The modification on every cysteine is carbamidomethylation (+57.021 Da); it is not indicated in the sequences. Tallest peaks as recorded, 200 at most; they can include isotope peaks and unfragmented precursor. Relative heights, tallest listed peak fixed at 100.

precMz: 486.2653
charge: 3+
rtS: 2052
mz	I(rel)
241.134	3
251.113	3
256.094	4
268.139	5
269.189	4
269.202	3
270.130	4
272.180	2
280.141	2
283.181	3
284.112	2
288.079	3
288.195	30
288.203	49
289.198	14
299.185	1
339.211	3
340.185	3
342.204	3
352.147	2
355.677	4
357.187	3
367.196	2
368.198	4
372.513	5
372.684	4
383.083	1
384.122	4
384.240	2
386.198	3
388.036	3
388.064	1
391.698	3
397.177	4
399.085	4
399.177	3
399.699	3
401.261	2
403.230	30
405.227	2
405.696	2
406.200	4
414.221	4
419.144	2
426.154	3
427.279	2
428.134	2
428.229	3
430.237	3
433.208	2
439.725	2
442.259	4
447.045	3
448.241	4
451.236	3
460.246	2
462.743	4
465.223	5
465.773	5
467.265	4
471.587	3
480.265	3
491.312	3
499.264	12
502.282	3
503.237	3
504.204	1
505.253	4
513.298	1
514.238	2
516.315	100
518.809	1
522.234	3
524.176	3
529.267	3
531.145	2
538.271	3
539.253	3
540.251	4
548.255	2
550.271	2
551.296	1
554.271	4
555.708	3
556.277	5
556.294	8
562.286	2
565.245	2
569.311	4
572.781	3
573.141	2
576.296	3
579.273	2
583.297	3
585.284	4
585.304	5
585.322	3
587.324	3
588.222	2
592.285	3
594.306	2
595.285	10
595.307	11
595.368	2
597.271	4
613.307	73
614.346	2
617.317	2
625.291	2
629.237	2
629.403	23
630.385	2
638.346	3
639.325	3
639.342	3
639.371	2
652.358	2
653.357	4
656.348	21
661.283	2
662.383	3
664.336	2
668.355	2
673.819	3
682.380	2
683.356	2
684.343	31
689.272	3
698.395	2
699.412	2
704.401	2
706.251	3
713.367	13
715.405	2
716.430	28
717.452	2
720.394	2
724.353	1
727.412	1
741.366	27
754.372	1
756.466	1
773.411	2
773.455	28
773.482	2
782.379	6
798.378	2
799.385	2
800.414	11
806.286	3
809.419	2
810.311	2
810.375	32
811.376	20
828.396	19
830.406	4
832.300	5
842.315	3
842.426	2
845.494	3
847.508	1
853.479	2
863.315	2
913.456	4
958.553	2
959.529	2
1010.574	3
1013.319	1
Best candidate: QRVDGGAGSLLDLR
Probability correct: 99%
Modifications: none | Monoisotopic mass: 1455.7794 Da | Precursor error: -3.6 ppm | Matched intensity: 50% | Order not shown by the fragments: Q1-V3, L13-R14
Fragment matches:
| m/z | ion |
|---|---|
| 268.139 | b2-17 |
| 270.130 | b5-17^2+ |
| 288.203 | y2 |
| 342.204 | internal LLD |
| 384.240 | b3 |
| 403.230 | y3 |
| 405.696 | b9-18^2+ |
| 428.229 | internal RVDG |
| 480.265 | prec-18^3+ |
| 499.264 | b4 |
| 516.315 | y4 |
| 538.271 | b5-18 |
| 539.253 | b5-17 |
| 576.296 | b12-18^2+ |
| 585.304 | b12^2+ |
| 613.307 | b6 |
| 629.403 | y5 |
| 656.348 | a7 |
| 684.343 | b7 |
| 713.367 | a8 |
| 716.430 | y6 |
| 741.366 | b8 |
| 773.455 | y7 |
| 828.396 | b9 |

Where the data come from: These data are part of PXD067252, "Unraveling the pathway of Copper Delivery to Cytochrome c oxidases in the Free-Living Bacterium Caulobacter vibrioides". Organism of origin: Caulobacter vibrioides NA1000. Protein digestion was performed with trypsin. Acquired on timsTOF Pro.